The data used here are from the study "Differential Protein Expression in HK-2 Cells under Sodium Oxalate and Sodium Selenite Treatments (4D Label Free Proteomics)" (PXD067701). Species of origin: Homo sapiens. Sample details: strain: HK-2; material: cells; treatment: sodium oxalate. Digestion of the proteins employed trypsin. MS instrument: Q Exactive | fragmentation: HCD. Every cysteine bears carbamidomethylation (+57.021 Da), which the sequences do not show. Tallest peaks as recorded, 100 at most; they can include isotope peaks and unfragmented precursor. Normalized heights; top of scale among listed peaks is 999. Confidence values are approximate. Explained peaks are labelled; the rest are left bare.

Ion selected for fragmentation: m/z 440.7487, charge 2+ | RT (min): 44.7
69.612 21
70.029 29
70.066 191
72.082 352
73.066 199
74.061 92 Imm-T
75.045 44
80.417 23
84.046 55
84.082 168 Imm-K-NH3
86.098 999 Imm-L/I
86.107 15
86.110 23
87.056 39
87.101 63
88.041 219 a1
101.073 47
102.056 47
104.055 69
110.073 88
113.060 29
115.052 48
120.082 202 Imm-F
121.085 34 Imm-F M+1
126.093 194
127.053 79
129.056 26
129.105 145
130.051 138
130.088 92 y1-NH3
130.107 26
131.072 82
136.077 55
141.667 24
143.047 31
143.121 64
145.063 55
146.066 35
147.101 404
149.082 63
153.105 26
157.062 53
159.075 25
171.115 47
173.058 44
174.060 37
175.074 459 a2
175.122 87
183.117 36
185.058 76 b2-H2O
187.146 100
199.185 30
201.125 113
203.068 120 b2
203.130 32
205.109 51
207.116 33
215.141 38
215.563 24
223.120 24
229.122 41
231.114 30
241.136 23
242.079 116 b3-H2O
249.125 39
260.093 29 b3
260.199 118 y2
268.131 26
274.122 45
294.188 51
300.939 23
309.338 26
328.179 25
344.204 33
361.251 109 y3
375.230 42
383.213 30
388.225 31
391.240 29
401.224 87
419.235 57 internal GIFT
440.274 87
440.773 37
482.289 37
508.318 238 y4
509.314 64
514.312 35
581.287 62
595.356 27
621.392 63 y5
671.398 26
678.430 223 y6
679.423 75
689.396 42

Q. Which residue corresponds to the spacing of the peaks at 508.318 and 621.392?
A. A difference of 113.074 is observed; it matches leucine or isoleucine (L/I), residue mass 113.084.

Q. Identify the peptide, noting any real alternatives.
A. DSGIFTIK (secure)

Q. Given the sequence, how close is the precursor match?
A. Referenced to the computed m/z of 440.7424, the error is +14.4 ppm.

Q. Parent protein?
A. Alpha-mannosidase 2 (MAN2A1, Q16706), residues 742 to 749.

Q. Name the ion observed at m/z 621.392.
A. The signal at m/z 621.392 corresponds to y5, namely the last 5 residues (IFTIK), charge 1+.

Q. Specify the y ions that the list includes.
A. y2, y3, y4, y5 and y6.